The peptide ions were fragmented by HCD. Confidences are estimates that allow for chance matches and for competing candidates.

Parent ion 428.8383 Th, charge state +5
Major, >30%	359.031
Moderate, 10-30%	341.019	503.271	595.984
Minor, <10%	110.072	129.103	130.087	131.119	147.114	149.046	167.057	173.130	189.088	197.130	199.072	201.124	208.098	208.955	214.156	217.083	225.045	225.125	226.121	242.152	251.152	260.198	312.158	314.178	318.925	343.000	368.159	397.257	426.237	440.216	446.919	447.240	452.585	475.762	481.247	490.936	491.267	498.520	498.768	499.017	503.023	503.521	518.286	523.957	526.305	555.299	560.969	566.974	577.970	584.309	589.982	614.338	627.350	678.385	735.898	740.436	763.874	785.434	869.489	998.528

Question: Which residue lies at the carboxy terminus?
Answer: Lysine, K.

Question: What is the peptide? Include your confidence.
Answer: IQLSEVDKTKEELTEHIK
Confidence: very strong
Also possible: n/a

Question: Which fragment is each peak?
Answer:
m/z 147.114: y1 +K
m/z 260.198: y2 +I
m/z 397.257: y3 +H
m/z 526.305: y4 +E
m/z 627.350: y5 +T
m/z 314.178: y5^2+
m/z 740.436: y6 +L
m/z 869.489: y7 +E
m/z 998.528: y8 +E
m/z 614.338: y10^2+ +TK
m/z 678.385: y11^2+ +K
m/z 735.898: y12^2+ +D
m/z 490.936: y12^3+
m/z 785.434: y13^2+ +V
m/z 523.957: y13^3+
m/z 566.974: y14^3+ +E
m/z 595.984: y15^3+ +S
m/z 242.152: b2 +IQ
m/z 129.103: y1-H2O
m/z 130.087: y1-NH3
m/z 426.237: y7-H2O^2+
m/z 555.299: y9-NH3^2+
m/z 225.125: b2-NH3
m/z 214.156: a2
m/z 368.159: TEH internal
m/z 481.247: LTEH internal
m/z 110.072: immonium H
m/z 491.267: y12^3+ 13C

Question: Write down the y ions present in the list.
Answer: y1, y2, y3, y4, y5, y6, y7, y8, y10, y11, y12, y13, y14 and y15.

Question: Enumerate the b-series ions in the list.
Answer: b2.

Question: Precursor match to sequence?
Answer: Calculated m/z: 428.8357; error: +6.0 ppm.

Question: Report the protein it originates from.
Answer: cTAGE family member 15 (CTAGE15, A4D2H0), residues 340 to 357 (shared; other genes: 6).